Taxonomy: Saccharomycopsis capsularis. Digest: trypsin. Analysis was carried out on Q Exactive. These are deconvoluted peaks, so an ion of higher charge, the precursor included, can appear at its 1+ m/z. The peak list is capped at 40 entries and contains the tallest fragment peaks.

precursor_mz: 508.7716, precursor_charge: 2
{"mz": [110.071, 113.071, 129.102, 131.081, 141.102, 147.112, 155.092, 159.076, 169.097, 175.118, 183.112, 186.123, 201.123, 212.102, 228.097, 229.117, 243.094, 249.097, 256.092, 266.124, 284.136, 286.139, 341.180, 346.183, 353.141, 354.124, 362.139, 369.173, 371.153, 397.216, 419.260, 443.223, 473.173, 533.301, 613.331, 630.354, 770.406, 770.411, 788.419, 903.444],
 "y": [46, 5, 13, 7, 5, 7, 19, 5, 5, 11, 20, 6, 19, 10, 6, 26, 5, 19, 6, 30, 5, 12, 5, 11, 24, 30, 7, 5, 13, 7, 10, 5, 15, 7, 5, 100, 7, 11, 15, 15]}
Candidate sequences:
- LDGTPNK[Carbamidomethyl]SK (0.75)
- something unlisted (0.25)
Peaks accounted for: y1 +K (147.112), y3 +K[Carbamidomethyl]S (419.260), y4 +N (533.301), y5 +P (630.354), y7 +GT (788.419), y8 +D (903.444), b2 +LD (229.117), b3 +G (286.139), y1-H2O (129.102), y5-NH3 (613.331), y7-H2O (770.411), y8-H2O(2+) (443.223), b4-H2O (369.173), a2 (201.123), GT-CO internal (131.081), GT internal (159.076), PN internal (212.102), DGTP internal (371.153), PNK[Carbamidomethyl] internal (397.216)